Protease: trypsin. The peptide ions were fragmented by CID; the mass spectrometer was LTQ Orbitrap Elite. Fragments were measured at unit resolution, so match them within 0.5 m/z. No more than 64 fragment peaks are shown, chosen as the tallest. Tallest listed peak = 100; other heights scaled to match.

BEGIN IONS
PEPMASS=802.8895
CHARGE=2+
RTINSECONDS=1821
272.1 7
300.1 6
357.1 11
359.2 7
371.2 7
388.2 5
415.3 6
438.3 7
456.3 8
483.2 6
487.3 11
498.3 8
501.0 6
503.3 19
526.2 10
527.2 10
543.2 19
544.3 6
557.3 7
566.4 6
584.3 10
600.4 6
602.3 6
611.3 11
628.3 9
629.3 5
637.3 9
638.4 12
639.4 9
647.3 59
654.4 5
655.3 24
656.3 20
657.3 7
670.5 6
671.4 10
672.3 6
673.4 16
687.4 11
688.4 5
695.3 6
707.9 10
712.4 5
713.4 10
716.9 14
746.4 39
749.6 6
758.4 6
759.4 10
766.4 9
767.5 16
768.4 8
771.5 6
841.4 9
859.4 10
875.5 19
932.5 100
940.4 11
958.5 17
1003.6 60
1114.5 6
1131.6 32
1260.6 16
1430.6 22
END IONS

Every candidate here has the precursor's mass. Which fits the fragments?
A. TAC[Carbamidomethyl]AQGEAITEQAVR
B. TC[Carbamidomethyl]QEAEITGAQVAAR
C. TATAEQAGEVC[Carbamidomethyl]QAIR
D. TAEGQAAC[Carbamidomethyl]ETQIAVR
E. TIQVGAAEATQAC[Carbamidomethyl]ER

The answer is TATAEQAGEVC[Carbamidomethyl]QAIR, option C.

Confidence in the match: 99%
Peak labels: 359.2 is y3 +AIR, 487.3 is y4 +Q, 647.3 is y5 +C[Carbamidomethyl], 746.4 is y6 +V, 875.5 is y7 +E, 438.3 is y7^2, 932.5 is y8 +G, 1003.6 is y9 +A, 1131.6 is y10 +Q, 566.4 is y10^2, 1260.6 is y11 +E, 716.9 is y13^2 +TA, 602.3 is b6, 673.4 is b7 +A, 859.4 is b9 +GE, 958.5 is b10 +V, 1430.6 is b14, 1114.5 is y10-NH3, 557.3 is y10-H2O^2, 707.9 is y13-H2O^2, 456.3 is b5-H2O, 584.3 is b6-H2O, 655.3 is b7-H2O, 712.4 is b8-H2O, 713.4 is b8-NH3, 841.4 is b9-H2O, 940.4 is b10-H2O